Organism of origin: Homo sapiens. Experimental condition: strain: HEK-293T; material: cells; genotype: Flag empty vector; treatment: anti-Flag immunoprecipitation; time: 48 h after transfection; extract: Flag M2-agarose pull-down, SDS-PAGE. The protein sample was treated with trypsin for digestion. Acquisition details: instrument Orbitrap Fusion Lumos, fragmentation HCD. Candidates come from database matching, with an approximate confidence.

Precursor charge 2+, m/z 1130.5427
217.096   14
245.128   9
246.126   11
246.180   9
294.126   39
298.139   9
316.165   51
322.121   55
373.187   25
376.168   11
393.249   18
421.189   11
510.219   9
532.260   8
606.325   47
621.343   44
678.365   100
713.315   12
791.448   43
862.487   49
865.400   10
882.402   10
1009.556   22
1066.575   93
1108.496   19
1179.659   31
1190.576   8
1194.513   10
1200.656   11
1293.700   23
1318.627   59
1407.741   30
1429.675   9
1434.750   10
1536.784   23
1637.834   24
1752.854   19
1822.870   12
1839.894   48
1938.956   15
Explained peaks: {"y2": 246.18, "a2": 294.13, "b2": 322.12, "internal-PMF": 376.17, "y3": 393.25, "b3": 421.19, "y5": 621.34, "y6": 678.37, "y7": 791.45, "y8": 862.49, "y9": 1009.56, "y10": 1066.58, "y11": 1179.66, "b10": 1194.51, "y12": 1293.70, "y13": 1407.74, "y14": 1536.78, "y15": 1637.83, "y16": 1752.85, "y17-17": 1822.87, "y17": 1839.89, "y18": 1938.96}
Assignment: FC(+71.04)VSDTENNLGFALGPMFVK
ID confidence: leaning, 75%
Measured neutral mass: 2259.071 Da